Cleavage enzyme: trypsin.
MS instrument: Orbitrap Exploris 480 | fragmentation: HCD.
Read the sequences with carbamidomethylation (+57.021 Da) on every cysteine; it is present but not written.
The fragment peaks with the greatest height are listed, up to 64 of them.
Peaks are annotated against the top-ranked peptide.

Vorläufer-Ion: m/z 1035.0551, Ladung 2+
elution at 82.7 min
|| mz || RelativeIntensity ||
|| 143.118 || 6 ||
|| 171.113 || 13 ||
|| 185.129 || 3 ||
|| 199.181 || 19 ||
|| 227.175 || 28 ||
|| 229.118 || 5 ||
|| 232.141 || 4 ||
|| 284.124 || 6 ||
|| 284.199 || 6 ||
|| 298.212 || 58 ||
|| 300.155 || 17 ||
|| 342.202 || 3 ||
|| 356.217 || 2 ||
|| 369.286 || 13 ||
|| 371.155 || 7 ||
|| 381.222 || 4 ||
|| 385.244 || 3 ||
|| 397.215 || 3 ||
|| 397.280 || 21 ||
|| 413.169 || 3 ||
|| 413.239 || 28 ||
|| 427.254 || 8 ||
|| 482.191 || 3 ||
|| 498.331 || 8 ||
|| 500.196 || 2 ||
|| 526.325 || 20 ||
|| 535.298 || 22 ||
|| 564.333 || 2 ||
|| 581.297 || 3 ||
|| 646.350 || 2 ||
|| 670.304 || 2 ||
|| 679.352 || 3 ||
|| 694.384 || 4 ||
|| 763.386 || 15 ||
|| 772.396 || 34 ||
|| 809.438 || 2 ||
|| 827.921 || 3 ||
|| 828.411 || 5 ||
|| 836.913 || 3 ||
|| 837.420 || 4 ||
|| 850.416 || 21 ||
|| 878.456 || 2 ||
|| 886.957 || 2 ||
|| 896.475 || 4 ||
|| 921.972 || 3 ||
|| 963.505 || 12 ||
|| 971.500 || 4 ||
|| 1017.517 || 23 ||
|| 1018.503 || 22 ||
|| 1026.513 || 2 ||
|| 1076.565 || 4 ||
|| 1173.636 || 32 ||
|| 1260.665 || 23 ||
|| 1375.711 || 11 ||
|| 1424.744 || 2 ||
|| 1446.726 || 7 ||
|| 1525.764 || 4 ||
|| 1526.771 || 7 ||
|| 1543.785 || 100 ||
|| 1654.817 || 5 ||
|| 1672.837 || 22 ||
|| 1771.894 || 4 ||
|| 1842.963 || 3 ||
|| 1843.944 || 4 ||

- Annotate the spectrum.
  381.222 -> y3, 535.298 -> y5, 763.386 -> y8, 850.416 -> y9, 963.505 -> y10, 1076.565 -> y11, 1173.636 -> y12, 1260.665 -> y13, 1375.711 -> y14, 1446.726 -> y15, 1543.785 -> y16, 772.396 -> y16^2, 1672.837 -> y17, 836.913 -> y17^2, 1771.894 -> y18, 1842.963 -> y19, 921.972 -> y19^2, 227.175 -> b2, 298.212 -> b3, 397.280 -> b4, 526.325 -> b5, 809.438 -> b8, 896.475 -> b9, 679.352 -> y14-H2O^2, 1525.764 -> y16-H2O, 1526.771 -> y16-NH3, 1654.817 -> y17-H2O, 827.921 -> y17-H2O^2, 828.411 -> y17-NH3^2, 878.456 -> b9-H2O, 199.181 -> a2, 369.286 -> a4, 498.331 -> a5, 143.118 -> internal-AV-CO, 171.113 -> internal-AV, 185.129 -> internal-IA, 229.118 -> internal-VE, 284.124 -> internal-PAD, 284.199 -> internal-IAV, 300.155 -> internal-AVE, 371.155 -> internal-PADS, 413.169 -> internal-EPAD, 413.239 -> internal-IAVE, 581.297 -> internal-PADSPI, 837.420 -> y17^2 13C

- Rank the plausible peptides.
  IIAVEPADSPILSGGNPGPHK
Estimated confidence: near certain, 99%

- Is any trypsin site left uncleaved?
  No, none.

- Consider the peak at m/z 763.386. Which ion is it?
  For m/z 763.386, the assignment is y8: the last 8 residues (GGNPGPHK), charge 1+.